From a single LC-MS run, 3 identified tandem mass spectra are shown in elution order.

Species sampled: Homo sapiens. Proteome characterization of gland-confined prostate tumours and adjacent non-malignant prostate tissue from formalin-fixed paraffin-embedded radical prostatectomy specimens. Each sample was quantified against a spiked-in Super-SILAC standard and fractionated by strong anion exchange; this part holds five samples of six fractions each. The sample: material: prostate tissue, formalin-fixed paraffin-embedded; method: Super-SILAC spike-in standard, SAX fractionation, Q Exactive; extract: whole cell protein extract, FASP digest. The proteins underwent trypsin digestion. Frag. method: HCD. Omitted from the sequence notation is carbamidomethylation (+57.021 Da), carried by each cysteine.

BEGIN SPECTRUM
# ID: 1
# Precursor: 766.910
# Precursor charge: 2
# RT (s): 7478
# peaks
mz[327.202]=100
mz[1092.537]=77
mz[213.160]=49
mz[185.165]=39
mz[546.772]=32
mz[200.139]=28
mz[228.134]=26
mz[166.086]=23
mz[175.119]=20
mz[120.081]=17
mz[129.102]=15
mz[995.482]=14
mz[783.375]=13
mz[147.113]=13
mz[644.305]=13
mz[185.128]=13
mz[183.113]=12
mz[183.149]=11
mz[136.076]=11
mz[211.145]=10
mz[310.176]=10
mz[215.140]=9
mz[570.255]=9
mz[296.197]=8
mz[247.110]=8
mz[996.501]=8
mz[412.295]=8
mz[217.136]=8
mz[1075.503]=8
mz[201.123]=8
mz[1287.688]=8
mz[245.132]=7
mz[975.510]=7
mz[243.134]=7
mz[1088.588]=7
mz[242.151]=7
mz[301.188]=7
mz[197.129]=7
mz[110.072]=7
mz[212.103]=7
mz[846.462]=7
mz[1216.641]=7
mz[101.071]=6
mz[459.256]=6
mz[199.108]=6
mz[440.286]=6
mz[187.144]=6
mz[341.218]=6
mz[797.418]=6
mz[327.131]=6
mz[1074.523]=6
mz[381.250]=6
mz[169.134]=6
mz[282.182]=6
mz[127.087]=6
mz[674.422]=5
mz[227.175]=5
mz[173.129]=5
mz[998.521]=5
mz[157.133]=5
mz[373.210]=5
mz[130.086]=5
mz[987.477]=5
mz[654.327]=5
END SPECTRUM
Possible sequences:
* VLNLPPNTIMEYK with an M+1 precursor [fairly confident, 90%]
Modified residues: none; Formula: C70H114N16O20S; Share of listed intensity explained: 64%; Measured neutral mass: 1531.805 Da (M+1 peak)
Labelled peaks: y1 = 147.113, y2 = 310.176, y4 = 570.255, y8 = 995.482, y9 = 1092.537, y9^2+ = 546.772, b2 = 213.160, b3 = 327.202, b4 = 440.286, y1-18 = 129.102, y1-17 = 130.086, y9-18 = 1074.523, y9-17 = 1075.503, a2 = 185.165, a4 = 412.295, internal-LP-28 = 183.149, internal-TI-28 = 187.144, internal-TI-18 = 197.129, internal-LN-28 = 200.139, internal-LP = 211.145, internal-PN = 212.103, internal-TI = 215.140, internal-IM-28 = 217.136, internal-LN = 228.134, internal-IM = 245.132, internal-LNL = 341.218, internal-PPNTIM = 654.327, immonium Y = 136.076

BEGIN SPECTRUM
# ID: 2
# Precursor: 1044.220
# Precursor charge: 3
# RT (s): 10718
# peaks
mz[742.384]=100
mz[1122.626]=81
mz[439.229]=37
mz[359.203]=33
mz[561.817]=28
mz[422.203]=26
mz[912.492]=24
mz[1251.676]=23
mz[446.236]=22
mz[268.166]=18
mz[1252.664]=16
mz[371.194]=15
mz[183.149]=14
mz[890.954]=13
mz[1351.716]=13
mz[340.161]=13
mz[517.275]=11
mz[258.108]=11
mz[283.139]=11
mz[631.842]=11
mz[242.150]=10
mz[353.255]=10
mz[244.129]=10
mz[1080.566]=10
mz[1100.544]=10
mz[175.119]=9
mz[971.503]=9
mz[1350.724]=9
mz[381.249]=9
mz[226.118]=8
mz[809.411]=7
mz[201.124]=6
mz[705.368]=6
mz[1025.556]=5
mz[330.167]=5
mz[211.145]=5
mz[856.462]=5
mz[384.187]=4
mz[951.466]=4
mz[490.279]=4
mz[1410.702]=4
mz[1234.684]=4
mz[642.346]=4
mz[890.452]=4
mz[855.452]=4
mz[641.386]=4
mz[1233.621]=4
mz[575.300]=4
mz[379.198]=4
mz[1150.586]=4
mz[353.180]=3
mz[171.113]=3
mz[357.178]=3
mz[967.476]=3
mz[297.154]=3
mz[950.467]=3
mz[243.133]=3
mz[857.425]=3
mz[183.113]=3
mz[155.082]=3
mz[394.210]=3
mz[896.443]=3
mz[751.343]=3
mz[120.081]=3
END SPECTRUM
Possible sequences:
* GPGQVPTATSALSLELQEVEPLGLPQASPSR with an M+1 precursor [fairly confident, 90%]
Modified residues: none; Formula: C136H225N37O47; Share of listed intensity explained: 81%; Measured neutral mass: 3129.638 Da (M+1 peak)
Labelled peaks: y1 = 175.119, y3 = 359.203, y4 = 446.236, y5 = 517.275, y7 = 742.384, y8 = 855.452, y9 = 912.492, y10 = 1025.556, y11 = 1122.626, y11^2+ = 561.817, y12 = 1251.676, y13 = 1350.724, b2 = 155.082, b4 = 340.161, b5 = 439.229, b9 = 809.411, b10 = 896.443, b11 = 967.476, b12 = 1080.566, b5-17 = 422.203, b11-17 = 950.467, b13-17 = 1150.586, internal-LG = 171.113, internal-LS-18 = 183.113, internal-PL-28 = 183.149, internal-LS = 201.124, internal-PL = 211.145, internal-PQ = 226.118, internal-LQ = 242.150, internal-LE = 243.133, internal-QE = 258.108, internal-PLG = 268.166, internal-PGQ = 283.139, internal-PQA = 297.154, internal-SLE = 330.167, internal-ELQ-18 = 353.180, internal-QEV = 357.178, internal-ELQ = 371.194, internal-PLGL = 381.249, internal-PQAS = 384.187, y8 iso1 = 856.462, b11-17 iso1 = 951.466

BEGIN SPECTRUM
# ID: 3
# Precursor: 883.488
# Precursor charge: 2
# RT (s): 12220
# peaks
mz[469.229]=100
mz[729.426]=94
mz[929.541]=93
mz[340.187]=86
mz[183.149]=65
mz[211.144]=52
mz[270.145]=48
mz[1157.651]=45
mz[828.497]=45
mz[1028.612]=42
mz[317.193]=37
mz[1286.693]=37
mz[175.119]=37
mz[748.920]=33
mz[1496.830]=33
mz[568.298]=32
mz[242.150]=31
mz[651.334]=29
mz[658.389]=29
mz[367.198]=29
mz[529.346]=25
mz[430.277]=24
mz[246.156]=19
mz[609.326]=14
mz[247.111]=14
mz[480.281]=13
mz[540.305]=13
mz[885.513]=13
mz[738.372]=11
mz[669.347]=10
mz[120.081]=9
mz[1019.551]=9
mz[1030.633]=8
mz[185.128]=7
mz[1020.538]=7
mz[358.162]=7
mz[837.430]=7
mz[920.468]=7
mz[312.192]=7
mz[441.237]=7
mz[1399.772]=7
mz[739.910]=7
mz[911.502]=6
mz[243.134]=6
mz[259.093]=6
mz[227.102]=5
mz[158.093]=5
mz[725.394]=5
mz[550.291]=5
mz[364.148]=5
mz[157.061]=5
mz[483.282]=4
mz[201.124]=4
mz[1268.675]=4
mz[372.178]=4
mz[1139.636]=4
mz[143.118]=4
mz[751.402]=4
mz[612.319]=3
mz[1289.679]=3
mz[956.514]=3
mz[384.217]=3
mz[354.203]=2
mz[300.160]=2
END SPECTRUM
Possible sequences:
* [+42.0106]-GGLPLEEVTVAEVLAAR [confident, 99%]
Modified residues: acetylation on the N-terminus; Formula: C78H132N20O26; Share of listed intensity explained: 88%; Measured neutral mass: 1764.961 Da
Labelled peaks: y1 = 175.119, y2 = 246.156, y3 = 317.193, y4 = 430.277, y5 = 529.346, y6 = 658.389, y7 = 729.426, y8 = 828.497, y9 = 929.541, y10 = 1028.612, y11 = 1157.651, y12 = 1286.693, y13 = 1399.772, y14 = 1496.830, y14^2+ = 748.920, b2 = 157.061, b3 = 270.145, b4 = 367.198, b5 = 480.281, b6 = 609.326, b7 = 738.372, b8 = 837.430, y1-17 = 158.093, y11-18 = 1139.636, y12-18 = 1268.675, y14-18^2+ = 739.910, b9-18 = 920.468, b10-18 = 1019.551, a3 = 242.150, internal-LP-28 = 183.149, internal-LA = 185.128, internal-VT = 201.124, internal-LP = 211.144, internal-LE = 243.134, internal-EE = 259.093, internal-PLE = 340.187, internal-EEV = 358.162, internal-LEE = 372.178, internal-PLEE = 469.229, internal-PLEEV = 568.298, internal-PLEEVT = 669.347